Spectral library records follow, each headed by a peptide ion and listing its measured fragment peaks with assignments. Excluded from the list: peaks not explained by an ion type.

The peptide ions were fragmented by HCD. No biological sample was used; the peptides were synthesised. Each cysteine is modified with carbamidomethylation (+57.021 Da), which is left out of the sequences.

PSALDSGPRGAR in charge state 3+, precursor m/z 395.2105
mz=157.0973 int=5 [a2];
mz=167.0817 int=1 [b2-H2O];
mz=175.1191 int=1 [y1];
mz=185.0922 int=5 [b2];
mz=238.1187 int=2 [b3-H2O];
mz=256.1292 int=2 [b3];
mz=350.6961 int=32 [y7++];
mz=408.2097 int=4 [y8++];
mz=464.7518 int=9 [y9++];
mz=484.2405 int=4 [b5];
mz=500.2703 int=38 [y10++];
mz=534.7814 int=5 [y11-H2O++];
mz=543.7863 int=100 [y11++]
How sure: 99%